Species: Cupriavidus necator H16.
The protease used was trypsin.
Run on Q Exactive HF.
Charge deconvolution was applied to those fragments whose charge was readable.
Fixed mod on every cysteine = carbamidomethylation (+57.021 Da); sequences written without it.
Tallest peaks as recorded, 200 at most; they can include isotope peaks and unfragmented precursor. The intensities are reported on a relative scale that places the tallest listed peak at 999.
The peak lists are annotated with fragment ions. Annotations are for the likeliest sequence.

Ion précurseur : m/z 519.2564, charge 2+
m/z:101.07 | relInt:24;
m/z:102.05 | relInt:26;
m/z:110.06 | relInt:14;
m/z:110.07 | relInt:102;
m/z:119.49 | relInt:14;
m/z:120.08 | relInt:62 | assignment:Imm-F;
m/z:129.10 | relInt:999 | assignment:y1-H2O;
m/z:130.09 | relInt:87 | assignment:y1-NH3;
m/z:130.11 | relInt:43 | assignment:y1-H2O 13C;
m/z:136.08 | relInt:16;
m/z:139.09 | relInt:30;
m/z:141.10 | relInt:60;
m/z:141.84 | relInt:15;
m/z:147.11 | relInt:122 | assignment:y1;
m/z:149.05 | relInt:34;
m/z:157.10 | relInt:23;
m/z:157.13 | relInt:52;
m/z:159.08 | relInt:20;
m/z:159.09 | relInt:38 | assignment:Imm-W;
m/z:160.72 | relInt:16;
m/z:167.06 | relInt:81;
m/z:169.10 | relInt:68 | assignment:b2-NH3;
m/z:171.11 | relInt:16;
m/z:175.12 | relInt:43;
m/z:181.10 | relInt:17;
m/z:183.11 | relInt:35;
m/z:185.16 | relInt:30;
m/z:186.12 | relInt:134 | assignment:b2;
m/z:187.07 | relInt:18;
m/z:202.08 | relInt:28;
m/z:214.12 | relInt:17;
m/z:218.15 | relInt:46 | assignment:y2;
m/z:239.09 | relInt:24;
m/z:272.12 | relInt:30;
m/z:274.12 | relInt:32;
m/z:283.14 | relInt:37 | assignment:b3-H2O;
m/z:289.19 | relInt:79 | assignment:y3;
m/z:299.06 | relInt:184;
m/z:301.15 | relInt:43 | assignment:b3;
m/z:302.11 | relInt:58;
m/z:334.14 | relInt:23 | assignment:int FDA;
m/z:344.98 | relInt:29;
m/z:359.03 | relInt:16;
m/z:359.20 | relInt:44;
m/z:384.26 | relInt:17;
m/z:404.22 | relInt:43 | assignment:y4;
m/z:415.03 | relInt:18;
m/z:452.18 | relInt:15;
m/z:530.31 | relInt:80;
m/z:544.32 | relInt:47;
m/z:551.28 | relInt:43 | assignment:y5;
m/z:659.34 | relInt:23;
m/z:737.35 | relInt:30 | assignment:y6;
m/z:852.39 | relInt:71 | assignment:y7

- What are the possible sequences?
  GKDWFDAAK, almost certain